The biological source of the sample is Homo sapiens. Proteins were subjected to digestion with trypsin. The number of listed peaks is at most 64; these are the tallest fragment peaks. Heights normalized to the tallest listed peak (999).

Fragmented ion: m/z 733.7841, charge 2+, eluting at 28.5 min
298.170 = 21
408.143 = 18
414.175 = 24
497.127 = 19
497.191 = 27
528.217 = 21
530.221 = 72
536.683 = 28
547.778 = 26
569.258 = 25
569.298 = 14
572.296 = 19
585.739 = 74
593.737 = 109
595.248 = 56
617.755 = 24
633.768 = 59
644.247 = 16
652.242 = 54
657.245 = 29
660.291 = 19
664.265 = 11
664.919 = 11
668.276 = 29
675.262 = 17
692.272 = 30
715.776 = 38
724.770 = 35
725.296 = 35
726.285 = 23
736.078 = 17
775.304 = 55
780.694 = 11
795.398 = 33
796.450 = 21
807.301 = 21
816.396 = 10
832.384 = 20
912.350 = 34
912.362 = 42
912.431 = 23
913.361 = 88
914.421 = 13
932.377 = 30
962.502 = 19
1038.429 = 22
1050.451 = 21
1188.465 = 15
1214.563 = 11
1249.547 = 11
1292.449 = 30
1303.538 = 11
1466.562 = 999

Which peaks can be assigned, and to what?
m/z 408.143: b3
m/z 530.221: y7^2+
m/z 585.739: y8-18^2+
m/z 652.242: y9^2+
m/z 692.272: b5
m/z 724.770: prec-18^2+
m/z 775.304: y5
m/z 807.301: b6
m/z 912.362: y6
m/z 1188.465: y8
m/z 1292.449: b9
m/z 1466.562: prec

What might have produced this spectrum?
YDEFHDY(ph)LER
Conf.: 0.99